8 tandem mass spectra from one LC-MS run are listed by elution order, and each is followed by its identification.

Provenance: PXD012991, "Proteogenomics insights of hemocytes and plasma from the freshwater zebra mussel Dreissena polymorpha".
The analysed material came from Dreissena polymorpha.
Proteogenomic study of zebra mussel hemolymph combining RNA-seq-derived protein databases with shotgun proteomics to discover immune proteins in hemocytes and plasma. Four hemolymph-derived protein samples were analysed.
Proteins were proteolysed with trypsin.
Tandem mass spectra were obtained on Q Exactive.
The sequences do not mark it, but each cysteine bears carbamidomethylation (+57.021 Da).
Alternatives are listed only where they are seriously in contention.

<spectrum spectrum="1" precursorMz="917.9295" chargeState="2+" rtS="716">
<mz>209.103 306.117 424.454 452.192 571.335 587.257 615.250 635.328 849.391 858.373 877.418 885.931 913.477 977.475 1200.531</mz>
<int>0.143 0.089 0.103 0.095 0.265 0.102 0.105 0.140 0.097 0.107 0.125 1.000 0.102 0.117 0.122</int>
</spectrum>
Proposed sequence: HADQYKDQVDKM[Oxidation]NAR - strong, 90%
Mass error: +0.9 ppm
Identified fragments: 635.33 y5, 977.48 y8, 849.39 y14++, 209.10 b2, 452.19 b4, 615.25 b5, 858.37 b7, 1200.53 b10, 306.12 b3-H2O, 587.26 a5, 885.93 p-CH4SO++

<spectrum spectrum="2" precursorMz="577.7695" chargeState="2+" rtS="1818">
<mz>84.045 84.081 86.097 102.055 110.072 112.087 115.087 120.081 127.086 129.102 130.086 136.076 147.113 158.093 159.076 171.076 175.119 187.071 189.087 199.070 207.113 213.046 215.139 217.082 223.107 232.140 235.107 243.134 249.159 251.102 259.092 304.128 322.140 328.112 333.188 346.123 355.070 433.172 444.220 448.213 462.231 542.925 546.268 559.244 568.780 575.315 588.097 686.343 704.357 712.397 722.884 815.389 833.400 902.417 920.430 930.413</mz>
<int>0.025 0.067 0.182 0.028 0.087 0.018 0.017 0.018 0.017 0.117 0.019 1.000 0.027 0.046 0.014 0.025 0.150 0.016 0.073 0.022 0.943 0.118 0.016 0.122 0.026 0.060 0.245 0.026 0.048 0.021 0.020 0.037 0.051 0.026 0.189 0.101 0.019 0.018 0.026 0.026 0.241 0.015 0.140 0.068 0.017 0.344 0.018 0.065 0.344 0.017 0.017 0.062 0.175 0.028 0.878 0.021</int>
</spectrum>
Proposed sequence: AYSEEIETGR - very strong, 99%
Mass error: -0.6 ppm
Identified fragments: 175.12 y1, 232.14 y2, 333.19 y3, 462.23 y4, 575.32 y5, 704.36 y6, 833.40 y7, 920.43 y8, 235.11 b2, 322.14 b3, 158.09 y1-NH3, 444.22 y4-H2O, 686.34 y6-H2O, 815.39 y7-H2O, 902.42 y8-H2O, 304.13 b3-H2O, 433.17 b4-H2O, 207.11 a2, 159.08 int(TG), 189.09 int(SE-CO), 199.07 int(SE-H2O), 215.14 int(EI-CO), 217.08 int(SE), 223.11 int(YS-CO), 243.13 int(EI), 251.10 int(YS), 259.09 int(EE), 328.11 int(SEE-H2O), 346.12 int(SEE), 84.05 E-H2O immonium, 86.10 L/I immonium, 102.06 E immonium, 112.09 R-NH3 immonium, 136.08 Y immonium

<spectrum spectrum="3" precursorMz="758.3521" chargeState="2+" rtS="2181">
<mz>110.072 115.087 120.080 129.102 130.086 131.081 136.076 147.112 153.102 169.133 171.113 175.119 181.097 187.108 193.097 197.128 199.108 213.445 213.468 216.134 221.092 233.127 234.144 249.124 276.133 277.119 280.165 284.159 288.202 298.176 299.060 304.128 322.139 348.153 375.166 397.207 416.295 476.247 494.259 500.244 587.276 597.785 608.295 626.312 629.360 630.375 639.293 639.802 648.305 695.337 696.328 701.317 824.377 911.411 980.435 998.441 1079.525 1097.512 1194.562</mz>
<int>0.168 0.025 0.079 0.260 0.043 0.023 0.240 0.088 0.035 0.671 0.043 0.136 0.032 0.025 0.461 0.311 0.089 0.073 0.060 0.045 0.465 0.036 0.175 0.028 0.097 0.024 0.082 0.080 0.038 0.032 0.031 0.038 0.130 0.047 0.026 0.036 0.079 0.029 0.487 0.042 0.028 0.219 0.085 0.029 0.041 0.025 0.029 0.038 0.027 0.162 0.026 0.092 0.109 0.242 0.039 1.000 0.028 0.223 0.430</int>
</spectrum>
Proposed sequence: GYTPVSSESNPYSK - very strong, 99%
Mass error: +0.5 ppm
Identified fragments: 147.11 y1, 234.14 y2, 397.21 y3, 494.26 y4, 695.34 y6, 824.38 y7, 911.41 y8, 998.44 y9, 1097.51 y10, 1194.56 y11, 597.79 y11++, 648.31 y12++, 221.09 b2, 322.14 b3, 129.10 y1-H2O, 130.09 y1-NH3, 216.13 y2-H2O, 476.25 y4-H2O, 980.44 y9-H2O, 304.13 b3-H2O, 500.24 b5-H2O, 587.28 b6-H2O, 193.10 a2, 169.13 int(PV-CO), 171.11 int(TP-CO), 181.10 int(TP-H2O), 187.11 int(VS), 197.13 int(PV), 199.11 int(TP), 280.17 int(TPV-H2O), 284.16 int(PVS), 298.18 int(TPV), 348.15 int(PYS), 375.17 int(NPY), 136.08 Y immonium

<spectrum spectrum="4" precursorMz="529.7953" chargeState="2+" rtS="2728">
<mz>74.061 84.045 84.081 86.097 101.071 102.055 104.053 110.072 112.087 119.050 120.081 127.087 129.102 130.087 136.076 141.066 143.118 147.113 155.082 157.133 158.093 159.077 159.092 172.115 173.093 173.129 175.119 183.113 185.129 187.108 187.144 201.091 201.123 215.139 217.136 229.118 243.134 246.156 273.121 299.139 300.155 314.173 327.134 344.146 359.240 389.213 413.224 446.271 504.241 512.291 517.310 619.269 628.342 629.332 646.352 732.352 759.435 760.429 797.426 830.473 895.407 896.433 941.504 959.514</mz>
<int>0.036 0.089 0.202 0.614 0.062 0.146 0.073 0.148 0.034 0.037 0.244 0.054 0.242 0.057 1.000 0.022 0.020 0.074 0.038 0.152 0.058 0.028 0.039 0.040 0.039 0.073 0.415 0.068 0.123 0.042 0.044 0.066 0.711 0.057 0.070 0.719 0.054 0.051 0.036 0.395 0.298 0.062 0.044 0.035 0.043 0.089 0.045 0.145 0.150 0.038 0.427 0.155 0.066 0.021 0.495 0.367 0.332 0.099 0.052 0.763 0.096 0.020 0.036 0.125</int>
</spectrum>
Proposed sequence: VEALEASLAR - very strong, 99%
Mass error: -0.7 ppm
Identified fragments: 175.12 y1, 246.16 y2, 359.24 y3, 446.27 y4, 517.31 y5, 646.35 y6, 759.44 y7, 830.47 y8, 959.51 y9, 229.12 b2, 300.16 b3, 158.09 y1-NH3, 628.34 y6-H2O, 941.50 y9-H2O, 201.12 a2, 141.07 int(AS-H2O), 157.13 int(AL-CO), 159.08 int(AS), 185.13 int(AL), 215.14 int(LE-CO), 243.13 int(LE), 314.17 int(EAL), 84.05 E-H2O immonium, 86.10 L/I immonium, 102.06 E immonium, 112.09 R-NH3 immonium

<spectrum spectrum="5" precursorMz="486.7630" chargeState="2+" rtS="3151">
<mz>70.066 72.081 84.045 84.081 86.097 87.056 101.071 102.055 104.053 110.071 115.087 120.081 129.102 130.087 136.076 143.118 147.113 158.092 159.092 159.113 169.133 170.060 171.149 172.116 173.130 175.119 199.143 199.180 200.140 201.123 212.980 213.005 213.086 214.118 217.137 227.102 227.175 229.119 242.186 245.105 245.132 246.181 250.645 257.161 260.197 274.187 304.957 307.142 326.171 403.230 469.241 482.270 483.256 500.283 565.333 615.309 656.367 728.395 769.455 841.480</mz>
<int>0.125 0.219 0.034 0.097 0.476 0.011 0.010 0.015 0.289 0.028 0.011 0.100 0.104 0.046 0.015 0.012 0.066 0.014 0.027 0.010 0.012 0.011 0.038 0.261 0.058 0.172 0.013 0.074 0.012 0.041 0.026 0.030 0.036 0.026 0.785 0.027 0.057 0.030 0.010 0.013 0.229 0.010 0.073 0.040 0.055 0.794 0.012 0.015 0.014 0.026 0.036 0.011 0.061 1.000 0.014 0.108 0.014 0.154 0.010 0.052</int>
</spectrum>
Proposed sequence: MLIDPEVR - very strong, 99%
Mass error: +0.5 ppm
Identified fragments: 175.12 y1, 274.19 y2, 403.23 y3, 500.28 y4, 250.65 y4++, 615.31 y5, 728.40 y6, 841.48 y7, 245.13 b2, 158.09 y1-NH3, 257.16 y2-NH3, 482.27 y4-H2O, 483.26 y4-NH3, 217.14 a2, 199.18 int(LI-CO), 201.12 int(ID-CO), 213.09 int(DP), 227.10 int(PE), 227.18 int(LI), 229.12 int(ID), 326.17 int(IDP), 70.07 P immonium, 72.08 V immonium, 84.05 E-H2O immonium, 86.10 L/I immonium, 102.06 E immonium, 104.05 M immonium

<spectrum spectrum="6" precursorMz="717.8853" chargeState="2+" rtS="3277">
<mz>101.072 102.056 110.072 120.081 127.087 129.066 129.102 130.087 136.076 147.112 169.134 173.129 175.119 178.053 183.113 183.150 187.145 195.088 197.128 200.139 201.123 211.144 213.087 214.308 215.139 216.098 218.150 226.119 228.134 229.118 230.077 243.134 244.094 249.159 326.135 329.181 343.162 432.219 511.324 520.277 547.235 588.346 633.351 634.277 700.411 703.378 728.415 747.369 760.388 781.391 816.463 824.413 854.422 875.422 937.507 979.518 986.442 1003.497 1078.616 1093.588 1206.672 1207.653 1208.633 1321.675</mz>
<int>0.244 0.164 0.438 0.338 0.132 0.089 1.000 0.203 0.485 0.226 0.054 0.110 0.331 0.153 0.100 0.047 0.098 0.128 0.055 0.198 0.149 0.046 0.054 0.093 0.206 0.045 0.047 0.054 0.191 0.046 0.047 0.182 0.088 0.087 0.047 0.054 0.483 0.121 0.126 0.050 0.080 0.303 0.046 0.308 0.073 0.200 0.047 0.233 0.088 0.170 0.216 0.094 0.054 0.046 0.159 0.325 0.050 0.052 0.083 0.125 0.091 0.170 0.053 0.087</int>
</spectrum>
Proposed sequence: INDLYIDLRDGK - very strong, 99%
Mass error: +3.2 ppm
Identified fragments: 147.11 y1, 588.35 y5, 703.38 y6, 816.46 y7, 979.52 y8, 1207.65 y10, 1321.68 y11, 228.13 b2, 343.16 b3, 129.10 y1-H2O, 130.09 y1-NH3, 326.14 b3-NH3, 200.14 a2, 136.08 Y immonium

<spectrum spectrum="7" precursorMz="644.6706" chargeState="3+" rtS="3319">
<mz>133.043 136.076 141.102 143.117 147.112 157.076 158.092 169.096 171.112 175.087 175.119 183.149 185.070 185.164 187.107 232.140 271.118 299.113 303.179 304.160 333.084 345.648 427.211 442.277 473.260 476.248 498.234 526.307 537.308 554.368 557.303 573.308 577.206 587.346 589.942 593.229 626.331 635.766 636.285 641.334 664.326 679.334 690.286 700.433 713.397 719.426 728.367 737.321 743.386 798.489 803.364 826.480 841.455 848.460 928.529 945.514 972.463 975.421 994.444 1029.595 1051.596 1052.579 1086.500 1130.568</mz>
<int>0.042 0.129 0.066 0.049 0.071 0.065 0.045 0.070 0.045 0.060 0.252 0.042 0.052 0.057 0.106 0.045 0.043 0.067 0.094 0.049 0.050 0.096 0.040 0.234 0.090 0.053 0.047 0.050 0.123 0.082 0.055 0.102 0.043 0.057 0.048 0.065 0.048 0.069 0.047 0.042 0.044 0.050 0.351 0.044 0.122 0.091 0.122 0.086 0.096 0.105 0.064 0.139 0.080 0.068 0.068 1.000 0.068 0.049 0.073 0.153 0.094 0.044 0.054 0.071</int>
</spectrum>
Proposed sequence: SGGLGAM[Oxidation]KYPLLSDITHR - strong, 90%
Mass error: -1.8 ppm
Identified fragments: 175.12 y1, 526.31 y4, 641.33 y5, 728.37 y6, 841.46 y7, 1051.60 y9, 158.09 y1-NH3, 136.08 Y immonium
Probable co-eluting peptide: KLIQAPFCGDIPCEER (3+), giving 304.16 y2, 554.37 b5, 690.29 y5, 798.49 b7, 975.42 y8, 1130.57 b10

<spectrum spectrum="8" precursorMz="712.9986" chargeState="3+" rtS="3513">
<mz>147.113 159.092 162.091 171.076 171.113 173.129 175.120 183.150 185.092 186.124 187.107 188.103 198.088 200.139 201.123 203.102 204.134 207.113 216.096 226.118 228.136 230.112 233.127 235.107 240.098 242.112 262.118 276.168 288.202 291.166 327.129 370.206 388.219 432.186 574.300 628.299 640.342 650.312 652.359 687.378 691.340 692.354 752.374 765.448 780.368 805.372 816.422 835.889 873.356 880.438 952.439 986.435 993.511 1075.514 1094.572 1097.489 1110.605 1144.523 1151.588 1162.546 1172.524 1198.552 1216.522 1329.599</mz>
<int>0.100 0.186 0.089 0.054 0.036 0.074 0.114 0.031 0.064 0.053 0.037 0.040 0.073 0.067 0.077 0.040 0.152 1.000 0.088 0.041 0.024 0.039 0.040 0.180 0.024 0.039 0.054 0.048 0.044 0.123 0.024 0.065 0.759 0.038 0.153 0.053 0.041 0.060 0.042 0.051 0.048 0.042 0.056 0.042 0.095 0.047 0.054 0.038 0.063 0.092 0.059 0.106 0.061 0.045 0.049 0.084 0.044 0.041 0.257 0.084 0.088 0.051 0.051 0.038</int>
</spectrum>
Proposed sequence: SFNTQPYHSCVELWPSGK - very strong, 99%
Mass error: +0.2 ppm
Identified fragments: 147.11 y1, 204.13 y2, 291.17 y3, 388.22 y4, 574.30 y5, 687.38 y6, 816.42 y7, 1075.51 y9, 1162.55 y10, 650.31 y11++, 780.37 y13++, 235.11 b2, 186.12 y2-H2O, 187.11 y2-NH3, 370.21 y4-H2O, 835.89 y14-NH3++, 432.19 b4-H2O, 207.11 a2, 185.09 int(PS), 188.10 int(NT-CO), 198.09 int(NT-H2O), 216.10 int(NT), 226.12 int(QP), 230.11 int(TQ), 242.11 int(PSG), 262.12 int(FN), 159.09 W immonium